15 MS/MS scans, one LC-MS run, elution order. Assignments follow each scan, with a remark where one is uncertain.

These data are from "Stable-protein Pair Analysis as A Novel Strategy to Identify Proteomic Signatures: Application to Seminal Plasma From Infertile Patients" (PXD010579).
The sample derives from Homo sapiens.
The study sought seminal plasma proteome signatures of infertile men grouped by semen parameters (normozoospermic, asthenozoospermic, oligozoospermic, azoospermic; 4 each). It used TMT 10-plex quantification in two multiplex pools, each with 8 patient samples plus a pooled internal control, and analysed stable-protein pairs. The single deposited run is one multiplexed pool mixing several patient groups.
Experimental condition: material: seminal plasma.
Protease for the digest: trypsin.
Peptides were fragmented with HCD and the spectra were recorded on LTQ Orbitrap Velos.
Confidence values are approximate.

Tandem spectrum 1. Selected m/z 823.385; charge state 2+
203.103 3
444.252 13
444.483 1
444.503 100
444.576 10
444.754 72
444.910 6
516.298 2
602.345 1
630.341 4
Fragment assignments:
y2 +PS	203.103
b3 +(+229.16)-GTQ	516.298
b4 +N	630.341
a4	602.345
Rank 1: (+229.16)-GTQNPSQDQGNSPS, tentative, 60%

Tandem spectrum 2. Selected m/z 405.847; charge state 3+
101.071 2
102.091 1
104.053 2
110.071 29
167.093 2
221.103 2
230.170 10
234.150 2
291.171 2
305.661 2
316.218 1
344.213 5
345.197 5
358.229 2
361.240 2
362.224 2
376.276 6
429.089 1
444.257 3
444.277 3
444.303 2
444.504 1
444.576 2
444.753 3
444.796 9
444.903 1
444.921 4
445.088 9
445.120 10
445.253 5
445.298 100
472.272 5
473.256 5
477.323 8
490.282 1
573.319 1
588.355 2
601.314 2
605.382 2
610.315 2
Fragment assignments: none made
Rank 1: no confident match

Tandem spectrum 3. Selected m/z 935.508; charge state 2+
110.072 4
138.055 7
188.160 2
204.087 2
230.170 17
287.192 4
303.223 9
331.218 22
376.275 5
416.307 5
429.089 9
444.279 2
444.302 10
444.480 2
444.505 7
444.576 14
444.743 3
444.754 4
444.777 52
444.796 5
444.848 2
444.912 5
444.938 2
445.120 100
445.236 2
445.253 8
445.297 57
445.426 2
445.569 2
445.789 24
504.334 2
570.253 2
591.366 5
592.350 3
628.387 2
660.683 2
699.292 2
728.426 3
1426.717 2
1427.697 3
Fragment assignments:
y1 +K(+229.16)	376.275
y2 +Q	504.334
y3 +S	591.366
y4 +H	728.426
y10	1426.717
b1 +(+229.16)-T	331.218
b2 +I	444.302
b4 +PS	628.387
a1	303.223
a2	416.307
imm. H	110.072
cleaved tag	230.170
Rank 1: (+229.16)-TIPSQEQEHSQK(+229.16), firm, 99%

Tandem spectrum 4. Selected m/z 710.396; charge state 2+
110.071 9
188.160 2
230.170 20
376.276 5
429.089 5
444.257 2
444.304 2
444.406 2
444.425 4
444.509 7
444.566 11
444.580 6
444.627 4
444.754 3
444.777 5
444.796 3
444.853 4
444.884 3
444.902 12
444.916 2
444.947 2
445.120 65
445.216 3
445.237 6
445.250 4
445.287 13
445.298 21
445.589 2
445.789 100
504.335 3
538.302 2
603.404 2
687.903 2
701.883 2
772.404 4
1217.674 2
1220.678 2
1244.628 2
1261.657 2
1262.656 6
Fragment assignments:
y1 +K(+229.16)	376.276
y7++	538.302
precursor-NH3++	701.883
cleaved tag	230.170
Rank 1: (+229.16)-DELRDEGK(+229.16), tentative, 40%

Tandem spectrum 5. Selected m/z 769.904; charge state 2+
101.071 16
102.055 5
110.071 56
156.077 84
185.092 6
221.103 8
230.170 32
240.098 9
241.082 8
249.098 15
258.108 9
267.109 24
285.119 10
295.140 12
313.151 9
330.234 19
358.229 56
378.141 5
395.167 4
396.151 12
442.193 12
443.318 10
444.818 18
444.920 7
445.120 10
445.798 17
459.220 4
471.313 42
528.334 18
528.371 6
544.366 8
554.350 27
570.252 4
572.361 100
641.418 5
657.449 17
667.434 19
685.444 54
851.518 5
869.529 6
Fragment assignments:
y1 +H	156.077
y2 +E	285.119
b1 +(+229.16)-Q	358.229
b2 +I	471.313
b3 +T	572.361
b4 +I	685.444
b6 +PS	869.529
y2-H2O	267.109
y3-H2O	395.167
y3-NH3	396.151
b3-H2O	554.350
b4-H2O	667.434
b6-H2O	851.518
a1	330.234
a2	443.318
a3	544.366
a4	657.449
int(PS)	185.092
int(QE-H2O)	240.098
int(QE)	258.108
int(PSQ-H2O)	295.140
int(PSQ)	313.151
int(PSQE)	442.193
int(PSQEQ)	570.252
imm. Q	101.071
imm. E	102.055
imm. H	110.071
cleaved tag	230.170
Rank 1: (+229.16)-QITIPSQEQEH, firm, 99%

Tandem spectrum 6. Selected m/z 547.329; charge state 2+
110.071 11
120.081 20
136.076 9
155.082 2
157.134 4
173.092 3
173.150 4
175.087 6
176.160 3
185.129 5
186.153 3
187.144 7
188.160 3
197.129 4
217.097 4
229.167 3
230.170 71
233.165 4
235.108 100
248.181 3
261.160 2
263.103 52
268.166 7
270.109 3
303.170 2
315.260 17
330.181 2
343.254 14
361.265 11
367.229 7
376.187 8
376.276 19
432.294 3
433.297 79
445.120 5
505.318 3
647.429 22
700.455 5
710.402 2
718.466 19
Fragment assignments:
y1 +K(+229.16)	376.276
y2 +G	433.297
y4 +TL	647.429
y5 +A	718.466
b2 +DF	263.103
b3 +I	376.187
y5-H2O	700.455
a2	235.108
int(AT-H2O)	155.082
int(IA-CO)	157.134
int(AT)	173.092
int(IA)	185.129
int(FI-CO)	233.165
int(FI)	261.160
imm. F	120.081
cleaved tag	230.170
Rank 1: DFIATLGK(+229.16), good, 90%

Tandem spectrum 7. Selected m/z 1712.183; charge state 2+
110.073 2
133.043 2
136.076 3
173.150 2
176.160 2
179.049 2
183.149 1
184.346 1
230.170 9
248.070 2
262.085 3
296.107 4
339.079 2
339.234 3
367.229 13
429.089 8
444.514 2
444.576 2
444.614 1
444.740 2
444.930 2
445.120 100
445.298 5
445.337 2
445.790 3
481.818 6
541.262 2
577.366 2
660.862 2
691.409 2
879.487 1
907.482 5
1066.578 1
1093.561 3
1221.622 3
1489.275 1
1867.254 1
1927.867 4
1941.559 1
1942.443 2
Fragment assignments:
y1 +C(+57.02)	179.049
y2 +C(+57.02)	339.079
b1 +(+229.16)-H	367.229
b3 +PI	577.366
b4 +N	691.409
b6 +SE	907.482
b7 +W	1093.561
b8 +Q	1221.622
a1	339.234
a6	879.487
imm. H	110.073
imm. C(cam)	133.043
imm. Y	136.076
cleaved tag	230.170
Rank 1: (+229.16)-HPINSEWQTDNC(+57.02)ETC(+57.02)TC(+57.02)YETEISC(+57.02)C(+57.02), good, 90%

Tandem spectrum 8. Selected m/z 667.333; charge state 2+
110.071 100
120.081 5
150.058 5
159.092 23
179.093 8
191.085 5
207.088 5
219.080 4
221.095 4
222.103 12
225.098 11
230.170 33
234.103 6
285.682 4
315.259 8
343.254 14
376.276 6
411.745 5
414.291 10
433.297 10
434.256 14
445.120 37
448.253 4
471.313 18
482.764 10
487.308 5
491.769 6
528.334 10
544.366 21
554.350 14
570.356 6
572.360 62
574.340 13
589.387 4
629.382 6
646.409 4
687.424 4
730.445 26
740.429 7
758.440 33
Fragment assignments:
y1 +M	150.058
y2 +A	221.095
b1 +(+229.16)-L	343.254
b2 +A	414.291
b3 +G	471.313
b4 +T	572.360
b5 +W	758.440
b6++ +H	448.253
b7++ +S	491.769
b4-H2O	554.350
b5-H2O	740.429
b7-H2O++	482.764
a1	315.259
a4	544.366
a5	730.445
int(SM-CO)	191.085
int(HS-H2O)	207.088
int(SM)	219.080
int(HS)	225.098
imm. H	110.071
imm. W	159.092
cleaved tag	230.170
Rank 1: (+229.16)-LAGTWHSMAM, firm, 99%

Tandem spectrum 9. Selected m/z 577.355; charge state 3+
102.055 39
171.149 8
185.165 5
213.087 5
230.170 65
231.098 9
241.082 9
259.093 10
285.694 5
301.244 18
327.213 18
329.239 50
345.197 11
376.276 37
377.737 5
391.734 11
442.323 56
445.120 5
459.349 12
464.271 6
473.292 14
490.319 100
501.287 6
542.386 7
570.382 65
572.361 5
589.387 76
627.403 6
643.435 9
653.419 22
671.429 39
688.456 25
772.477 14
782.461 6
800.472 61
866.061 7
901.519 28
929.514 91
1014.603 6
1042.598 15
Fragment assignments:
y1 +K(+229.16)	376.276
y2 +N	490.319
y3 +V	589.387
y4 +V	688.456
b1 +(+229.16)-V	329.239
b2 +L	442.323
b3 +Q	570.382
b4 +T	671.429
b5 +E	800.472
b6 +E	929.514
b7 +L	1042.598
y2-NH3	473.292
y3-NH3	572.361
b4-H2O	653.419
b5-H2O	782.461
a1	301.244
a3	542.386
a4	643.435
a5	772.477
a6	901.519
a7	1014.603
int(TE-H2O)	213.087
int(TE)	231.098
int(EE-H2O)	241.082
int(EE)	259.093
imm. E	102.055
cleaved tag	230.170
Rank 1: (+229.16)-VLQTEELVVNK(+229.16), firm, 99%

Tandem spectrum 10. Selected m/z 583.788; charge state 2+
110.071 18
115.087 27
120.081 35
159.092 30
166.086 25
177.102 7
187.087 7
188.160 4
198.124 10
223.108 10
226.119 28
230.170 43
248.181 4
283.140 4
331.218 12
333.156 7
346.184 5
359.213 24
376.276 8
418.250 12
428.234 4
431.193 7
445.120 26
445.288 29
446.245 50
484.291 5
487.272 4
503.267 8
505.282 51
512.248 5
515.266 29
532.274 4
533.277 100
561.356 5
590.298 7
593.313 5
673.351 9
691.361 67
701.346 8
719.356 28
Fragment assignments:
y1 +F	166.086
y2 +G	223.108
b1 +(+229.16)-E	359.213
b2 +S	446.245
b3 +S	533.277
b4 +W	719.356
y3-H2O	333.156
y4-NH3	431.193
b2-H2O	428.234
b3-H2O	515.266
b4-H2O	701.346
a1	331.218
a2	418.250
a3	505.282
a4	691.361
int(PQ-CO)	198.124
int(PQ)	226.119
int(PQG)	283.140
imm. F	120.081
imm. W	159.092
cleaved tag	230.170
Rank 1: (+229.16)-ESSWPQGF, firm, 99%

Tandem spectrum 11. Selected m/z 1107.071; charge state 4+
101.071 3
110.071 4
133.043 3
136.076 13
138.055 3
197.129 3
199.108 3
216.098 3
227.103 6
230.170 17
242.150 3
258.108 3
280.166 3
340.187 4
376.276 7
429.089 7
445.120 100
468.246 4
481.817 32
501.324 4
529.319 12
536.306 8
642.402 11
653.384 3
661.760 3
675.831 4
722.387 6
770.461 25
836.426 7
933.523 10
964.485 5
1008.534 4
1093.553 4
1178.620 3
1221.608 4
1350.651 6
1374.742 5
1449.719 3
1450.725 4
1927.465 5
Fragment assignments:
y1 +K(+229.16)	376.276
y2 +C(+57.02)	536.306
y3 +W	722.387
y4 +N	836.426
y5 +Q	964.485
y7 +TI	1178.620
y9 +PV	1374.742
b3 +(+229.16)-EGI	529.319
b4 +L	642.402
b5 +Q	770.461
b6 +Y	933.523
b7 +C(+57.02)	1093.553
b8 +Q	1221.608
b9 +E	1350.651
b10 +V	1449.719
a3	501.324
int(PEL)	340.187
int(PELQ)	468.246
imm. Q	101.071
imm. C(cam)	133.043
imm. Y	136.076
cleaved tag	230.170
b10 iso1	1450.725
Rank 1: (+229.16)-EGILQYC(+57.02)QEVYPELQITNVVEANQPVTIQNWC(+57.02)K(+229.16) picked at isotope +3, good, 85%

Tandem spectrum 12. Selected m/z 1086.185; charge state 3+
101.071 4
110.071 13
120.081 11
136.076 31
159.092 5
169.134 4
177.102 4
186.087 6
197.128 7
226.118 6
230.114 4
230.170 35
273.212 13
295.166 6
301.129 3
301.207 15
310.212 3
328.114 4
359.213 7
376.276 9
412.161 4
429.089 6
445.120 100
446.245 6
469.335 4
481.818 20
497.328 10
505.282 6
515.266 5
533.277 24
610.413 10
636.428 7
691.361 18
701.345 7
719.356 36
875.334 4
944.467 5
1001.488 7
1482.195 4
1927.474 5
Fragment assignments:
y2 +YI	295.166
b1 +(+229.16)-E	359.213
b2 +S	446.245
b3 +S	533.277
b4 +W	719.356
b6 +PQ	944.467
b7 +G	1001.488
b3-H2O	515.266
b4-H2O	701.345
a3	505.282
a4	691.361
imm. Q	101.071
imm. H	110.071
imm. F	120.081
imm. Y	136.076
imm. W	159.092
cleaved tag	230.170
Rank 1: (+229.16)-ESSWPQGFGQLTQLGMEQHYELGEYI, good, 90%

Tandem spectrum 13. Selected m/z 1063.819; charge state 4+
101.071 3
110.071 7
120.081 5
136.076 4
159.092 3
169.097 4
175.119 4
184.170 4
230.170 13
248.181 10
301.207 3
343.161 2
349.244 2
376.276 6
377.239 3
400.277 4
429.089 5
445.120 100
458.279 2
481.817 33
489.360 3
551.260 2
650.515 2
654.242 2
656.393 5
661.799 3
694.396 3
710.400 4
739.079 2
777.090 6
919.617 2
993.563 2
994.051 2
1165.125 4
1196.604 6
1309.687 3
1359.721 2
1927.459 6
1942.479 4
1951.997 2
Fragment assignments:
y1 +R	175.119
y5	710.400
y10	1196.604
y11 +L	1309.687
b4	694.396
b13++	993.563
b16++ +VED	1165.125
b16+++	777.090
b32+++	1359.721
imm. Q	101.071
imm. H	110.071
imm. F	120.081
imm. Y	136.076
cleaved tag	230.170
Rank 1: (+229.16)-YSLTYIYTGLSK(+229.16)HVEDVPAFQALGSLNDLQFFR picked at isotope +1, tentative, 60%

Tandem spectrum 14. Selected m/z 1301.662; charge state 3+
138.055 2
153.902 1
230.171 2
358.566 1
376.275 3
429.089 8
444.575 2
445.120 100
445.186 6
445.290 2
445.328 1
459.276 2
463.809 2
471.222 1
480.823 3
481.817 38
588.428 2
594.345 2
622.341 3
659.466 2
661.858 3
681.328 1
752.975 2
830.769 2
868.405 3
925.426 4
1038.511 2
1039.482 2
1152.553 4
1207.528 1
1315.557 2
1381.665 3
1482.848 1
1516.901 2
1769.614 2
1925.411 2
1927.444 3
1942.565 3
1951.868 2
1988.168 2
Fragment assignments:
y1 +K(+229.16)	376.275
y3 +LV	588.428
y4 +A	659.466
b2 +(+229.16)-TQ	459.276
b3 +Y	622.341
b5 +MD	868.405
b6 +G	925.426
b7 +I	1038.511
b8 +N	1152.553
a3	594.345
cleaved tag	230.171
Rank 1: (+229.16)-TQYMDGINIDIEQEVNC(+57.02)LSPEYDALTALVK(+229.16) picked at isotope +2, good, 90%

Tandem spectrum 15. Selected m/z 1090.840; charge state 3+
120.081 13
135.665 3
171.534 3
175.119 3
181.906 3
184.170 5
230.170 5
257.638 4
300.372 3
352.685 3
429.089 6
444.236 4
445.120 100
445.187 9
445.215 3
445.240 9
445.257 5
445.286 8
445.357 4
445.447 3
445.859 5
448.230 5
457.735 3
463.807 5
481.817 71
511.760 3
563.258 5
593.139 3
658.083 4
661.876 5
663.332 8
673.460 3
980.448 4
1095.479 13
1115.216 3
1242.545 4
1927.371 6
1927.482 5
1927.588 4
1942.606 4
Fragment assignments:
y1 +R	175.119
y3 +SW	448.230
y4 +D	563.258
b4	663.332
b7 +TTD	980.448
b8 +D	1095.479
b9 +F	1242.545
imm. F	120.081
cleaved tag	230.170
Rank 1: (+229.16)-FNGDTTDDFTTSMGIAEGTASLFVDSWR, good, 90%